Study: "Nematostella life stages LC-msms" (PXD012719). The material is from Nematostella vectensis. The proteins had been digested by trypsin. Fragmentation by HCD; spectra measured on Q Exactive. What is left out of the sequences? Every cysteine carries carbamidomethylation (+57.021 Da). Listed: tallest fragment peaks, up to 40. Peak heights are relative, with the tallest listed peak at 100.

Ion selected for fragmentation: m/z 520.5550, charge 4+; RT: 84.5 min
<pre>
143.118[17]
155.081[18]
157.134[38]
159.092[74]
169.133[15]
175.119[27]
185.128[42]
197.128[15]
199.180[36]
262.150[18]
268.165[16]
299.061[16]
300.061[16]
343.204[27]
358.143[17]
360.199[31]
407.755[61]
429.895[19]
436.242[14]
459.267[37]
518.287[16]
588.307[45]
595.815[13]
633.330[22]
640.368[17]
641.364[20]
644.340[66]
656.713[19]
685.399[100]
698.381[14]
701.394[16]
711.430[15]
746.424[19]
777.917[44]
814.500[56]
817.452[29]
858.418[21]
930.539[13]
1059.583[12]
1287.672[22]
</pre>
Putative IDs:
- IAIVKPGIPMEIALNKESR, almost certain
Calculated monoisotopic mass: 2078.1922 Da
Precursor mass error: -0.6 ppm
Backbone bonds with an ion: 10 of 18
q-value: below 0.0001
Protein match: Hypoxia up-regulated protein 1 (NEMVEDRAFT_v1g172038, A7SM46)
Protein positions: 41-59
Taxon: Nematostella vectensis
Observed mass: 2078.191 Da
Assigned peaks: 175.119 [y1], 262.150 [y2], 633.330 [y5], 817.452 [y7], 930.539 [y8], 1059.583 [y9], 595.815 [y10++], 1287.672 [y11], 644.340 [y11++], 429.895 [y11+++], 777.917 [y14++], 185.128 [b2], 157.134 [a2], 268.165 [int. PGI], 358.143 [int. PME]